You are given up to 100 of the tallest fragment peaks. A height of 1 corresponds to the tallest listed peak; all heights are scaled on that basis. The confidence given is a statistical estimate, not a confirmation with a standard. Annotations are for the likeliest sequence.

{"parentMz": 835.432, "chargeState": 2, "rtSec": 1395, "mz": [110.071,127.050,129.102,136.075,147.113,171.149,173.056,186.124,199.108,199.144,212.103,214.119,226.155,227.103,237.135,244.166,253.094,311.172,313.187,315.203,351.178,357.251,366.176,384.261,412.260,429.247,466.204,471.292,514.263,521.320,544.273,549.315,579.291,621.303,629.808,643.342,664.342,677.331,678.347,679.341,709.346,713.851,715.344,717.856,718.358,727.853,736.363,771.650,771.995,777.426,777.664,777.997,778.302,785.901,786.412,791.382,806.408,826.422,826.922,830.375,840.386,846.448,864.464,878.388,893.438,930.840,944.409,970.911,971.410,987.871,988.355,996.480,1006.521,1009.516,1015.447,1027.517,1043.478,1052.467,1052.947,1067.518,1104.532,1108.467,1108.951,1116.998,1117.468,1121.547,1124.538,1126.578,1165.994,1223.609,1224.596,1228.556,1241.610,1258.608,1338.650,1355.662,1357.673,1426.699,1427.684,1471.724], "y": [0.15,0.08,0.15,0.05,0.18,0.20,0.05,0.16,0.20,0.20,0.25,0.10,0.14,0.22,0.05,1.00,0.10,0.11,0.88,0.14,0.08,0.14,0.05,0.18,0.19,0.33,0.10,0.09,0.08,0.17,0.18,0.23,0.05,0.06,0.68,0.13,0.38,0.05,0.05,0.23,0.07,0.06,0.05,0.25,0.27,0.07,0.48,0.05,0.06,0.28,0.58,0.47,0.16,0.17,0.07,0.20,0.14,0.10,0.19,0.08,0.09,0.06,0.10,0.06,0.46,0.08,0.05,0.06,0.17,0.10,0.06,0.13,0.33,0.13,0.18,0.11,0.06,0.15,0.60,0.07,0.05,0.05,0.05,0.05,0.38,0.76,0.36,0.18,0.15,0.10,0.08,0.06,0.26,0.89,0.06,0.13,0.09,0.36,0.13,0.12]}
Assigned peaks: 147.113 (y1 +K) | 244.166 (y2 +P) | 315.203 (y3 +A) | 429.247 (y4 +N) | 544.273 (y5 +D) | 643.342 (y6 +V) | 806.408 (y7 +Y) | 893.438 (y8 +S) | 1006.521 (y9 +I) | 1121.547 (y10 +D) | 1258.608 (y11 +H) | 629.808 (y11++) | 1357.673 (y12 +V) | 679.341 (y12++) | 1471.724 (y13 +N) | 736.363 (y13++) | 785.901 (y14++ +V) | 199.144 (b2 +VV) | 313.187 (b3 +N) | 412.260 (b4 +V) | 549.315 (b5 +H) | 664.342 (b6 +D) | 777.426 (b7 +I) | 864.464 (b8 +S) | 1027.517 (b9 +Y) | 514.263 (b9++) | 1241.610 (b11 +VD) | 1355.662 (b12 +N) | 1426.699 (b13 +A) | 713.851 (b13++) | 129.102 (y1-H2O) | 226.155 (y2-H2O) | 727.853 (y13-NH3++) | 846.448 (b8-H2O) | 1009.516 (b9-H2O) | 1223.609 (b11-H2O) | 1224.596 (b11-NH3) | 171.149 (a2) | 384.261 (a4) | 521.320 (a5) | 826.422 (p-H2O++) | 826.922 (p-NH3++) | 186.124 (internal VN-CO) | 214.119 (internal VN) | 237.135 (internal VH) | 253.094 (internal HD) | 351.178 (internal NVH) | 366.176 (internal HDI) | 466.204 (internal NVHD) | 110.071 (immonium H) | 136.075 (immonium Y)
Top candidate: VVNVHDISYVDNAPK [0.99]
Mods: none; Chemical formula: C74H116N20O24; Bonds covered: 14 of 14; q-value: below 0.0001; Protein match: RNA-binding S4 domain protein (Celly_0830, F0RCX5); Location: 200-214; Protein's organism: Cellulophaga lytica
Further peaks fit a co-eluting peptide: FSPNVGAGVYYHTEK (2+), giving 840.386 (y6) | 996.480 (y8) | 1067.518 (y9) | 1124.538 (y10)

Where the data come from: Species in the dataset: Cellulophaga lytica and Pseudosulfitobacter pseudonitzschiae. Sample details: material: cells from agar colonies; medium: RMAR agar (1.2% agar). Protease for the digest: trypsin. Peptides were fragmented with HCD and the spectra were recorded on Orbitrap Exploris 480.